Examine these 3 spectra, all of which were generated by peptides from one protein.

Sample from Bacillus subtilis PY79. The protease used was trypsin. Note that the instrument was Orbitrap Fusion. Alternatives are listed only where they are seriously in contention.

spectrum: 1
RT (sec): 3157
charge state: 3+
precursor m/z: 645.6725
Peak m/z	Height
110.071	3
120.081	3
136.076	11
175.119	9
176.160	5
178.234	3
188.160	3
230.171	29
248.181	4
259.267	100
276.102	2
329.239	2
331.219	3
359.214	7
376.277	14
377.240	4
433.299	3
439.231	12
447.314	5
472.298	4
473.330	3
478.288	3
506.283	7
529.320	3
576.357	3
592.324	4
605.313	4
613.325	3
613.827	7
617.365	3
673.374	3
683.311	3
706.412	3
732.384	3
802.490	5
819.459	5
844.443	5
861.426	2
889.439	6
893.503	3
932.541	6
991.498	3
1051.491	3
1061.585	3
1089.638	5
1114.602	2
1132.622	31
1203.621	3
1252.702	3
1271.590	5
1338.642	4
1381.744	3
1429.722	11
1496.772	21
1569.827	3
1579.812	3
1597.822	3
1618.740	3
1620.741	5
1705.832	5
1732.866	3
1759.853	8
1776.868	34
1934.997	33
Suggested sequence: [TMT6plex]-FEPEK[TMT6plex]YEDTYR
How sure: high, 90%
Fragment annotation:
- 175.12: y1 +R
- 439.23: y3 +TY
- 1203.62: y7
- 1429.72: y9 +PE
- 377.24: b1 +[TMT6plex]-F
- 506.28: b2 +E
- 732.38: b4 +PE
- 1089.64: b5 +K[TMT6plex]
- 1252.70: b6 +Y
- 1381.74: b7 +E
- 1496.77: b8 +D
- 1597.82: b9 +T
- 1579.81: b9-H2O
- 478.29: a2
- 1569.83: a9
- 1935.00: precursor
- 991.50: PEK[TMT6plex]YED internal
- 120.08: immonium F
- 136.08: immonium Y
- 230.17: whole tag
Likely co-fragmented peptide: [TMT6plex]-ELGWEAK[TMT6plex] (2+, m/z 645.88): y1 376.28, y2 447.31, b2 472.30, b3 529.32, y3 576.36, y5 819.46, b5 844.44, y6 932.54

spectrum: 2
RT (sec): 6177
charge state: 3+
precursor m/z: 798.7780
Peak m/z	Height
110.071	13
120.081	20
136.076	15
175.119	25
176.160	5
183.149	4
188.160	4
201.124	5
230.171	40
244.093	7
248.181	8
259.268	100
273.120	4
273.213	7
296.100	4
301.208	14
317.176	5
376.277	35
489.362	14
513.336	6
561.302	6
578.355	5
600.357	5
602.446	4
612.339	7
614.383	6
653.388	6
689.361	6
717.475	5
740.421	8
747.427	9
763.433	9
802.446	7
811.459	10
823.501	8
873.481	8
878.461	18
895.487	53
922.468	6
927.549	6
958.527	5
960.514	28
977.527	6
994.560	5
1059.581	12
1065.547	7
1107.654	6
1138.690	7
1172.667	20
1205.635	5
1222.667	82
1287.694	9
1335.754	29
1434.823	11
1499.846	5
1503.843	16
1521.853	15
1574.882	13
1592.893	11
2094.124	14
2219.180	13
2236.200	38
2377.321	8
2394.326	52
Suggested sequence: [TMT6plex]-APPREDVIDLVSALQASIDR
How sure: very high, 99%
Fragment annotation:
- 175.12: y1 +R
- 561.30: y5
- 689.36: y6 +Q
- 802.45: y7 +L
- 873.48: y8 +A
- 960.51: y9 +S
- 1059.58: y10 +V
- 1172.67: y11 +L
- 1287.69: y12 +D
- 1499.85: y14 +VI
- 2094.12: y19
- 301.21: b1 +[TMT6plex]-A
- 895.49: b6
- 994.56: b7 +V
- 1222.67: b9 +ID
- 1335.75: b10 +L
- 1434.82: b11 +V
- 1521.85: b12 +S
- 1592.89: b13 +A
- 273.12: y2-NH3
- 763.43: b5-NH3
- 878.46: b6-NH3
- 977.53: b7-NH3
- 1205.64: b9-NH3
- 1503.84: b12-H2O
- 1574.88: b13-H2O
- 273.21: a1
- 2394.33: precursor
- 201.12: SI internal
- 230.17: whole tag

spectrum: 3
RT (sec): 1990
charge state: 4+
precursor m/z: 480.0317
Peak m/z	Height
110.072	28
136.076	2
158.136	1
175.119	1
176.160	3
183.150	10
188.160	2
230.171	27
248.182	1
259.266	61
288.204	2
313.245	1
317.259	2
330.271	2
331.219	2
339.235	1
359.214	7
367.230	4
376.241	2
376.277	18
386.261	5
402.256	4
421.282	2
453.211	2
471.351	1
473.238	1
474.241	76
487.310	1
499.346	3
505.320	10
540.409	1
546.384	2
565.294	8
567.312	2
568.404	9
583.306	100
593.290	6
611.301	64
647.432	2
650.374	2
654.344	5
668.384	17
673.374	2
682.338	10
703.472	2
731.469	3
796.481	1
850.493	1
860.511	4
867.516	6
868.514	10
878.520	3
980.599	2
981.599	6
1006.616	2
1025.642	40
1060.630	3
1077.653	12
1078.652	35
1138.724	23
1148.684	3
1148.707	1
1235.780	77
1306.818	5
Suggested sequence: [TMT6plex]-EDHAPIK[TMT6plex]YEK[TMT6plex]
How sure: very high, 99%
Fragment annotation:
- 376.28: y1 +K[TMT6plex]
- 505.32: y2 +E
- 668.38: y3 +Y
- 1025.64: y4 +K[TMT6plex]
- 1138.72: y5 +I
- 1235.78: y6 +P
- 1306.82: y7 +A
- 359.21: b1 +[TMT6plex]-E
- 474.24: b2 +D
- 611.30: b3 +H
- 682.34: b4 +A
- 487.31: y2-H2O
- 650.37: y3-H2O
- 593.29: b3-H2O
- 331.22: a1
- 583.31: a3
- 654.34: a4
- 471.35: IK[TMT6plex] internal
- 568.40: PIK[TMT6plex] internal
- 731.47: PIK[TMT6plex]Y internal
- 860.51: PIK[TMT6plex]YE internal
- 110.07: immonium H
- 136.08: immonium Y
- 230.17: whole tag

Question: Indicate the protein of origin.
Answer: Non-homologous end joining protein Ku (ku, O34859).

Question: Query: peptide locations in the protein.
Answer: EDHAPIKYEK (54-63), FEPEKYEDTYR (221-231), APPREDVIDLVSALQASIDR (254-273).

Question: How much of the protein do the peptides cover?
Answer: 41 of 311 residues; coverage 13%.